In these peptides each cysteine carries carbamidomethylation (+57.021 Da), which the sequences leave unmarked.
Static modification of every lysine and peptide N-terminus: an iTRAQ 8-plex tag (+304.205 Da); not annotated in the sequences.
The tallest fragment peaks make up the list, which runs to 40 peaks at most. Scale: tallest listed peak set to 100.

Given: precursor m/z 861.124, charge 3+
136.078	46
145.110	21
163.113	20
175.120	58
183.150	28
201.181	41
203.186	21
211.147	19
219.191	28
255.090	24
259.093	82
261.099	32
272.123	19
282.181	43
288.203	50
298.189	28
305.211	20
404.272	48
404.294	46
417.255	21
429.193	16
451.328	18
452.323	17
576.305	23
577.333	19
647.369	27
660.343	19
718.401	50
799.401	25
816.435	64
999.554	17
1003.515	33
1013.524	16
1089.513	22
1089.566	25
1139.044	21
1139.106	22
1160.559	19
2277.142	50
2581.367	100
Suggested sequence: VGDAAPLAYIEFVDRENELR [0.90]
Mods: only the fixed ones | Measured neutral mass: 2580.350 Da
Fragment ions: 2581.37 (parent); 816.44 (y6); 175.12 (y1); 718.40 (b5); 2277.14 (b18-NH3); 288.20 (y2); 136.08 (Y immonium); 282.18 (APL internal); 1003.52 (y17++); 647.37 (b4); 799.40 (y6-NH3); 1089.57 (y19++); 305.21 (cleaved tag); 660.34 (y5); 1160.56 (y9-NH3)

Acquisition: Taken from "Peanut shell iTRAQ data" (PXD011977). The sample was taken from Arachis hypogaea. Recorded for this sample: run type: fraction series; material: shell; extract: high-pH reversed-phase peptide fraction; itraq channels: mixed treatment conditions. The protease used was trypsin. Instrument used: TripleTOF 5600.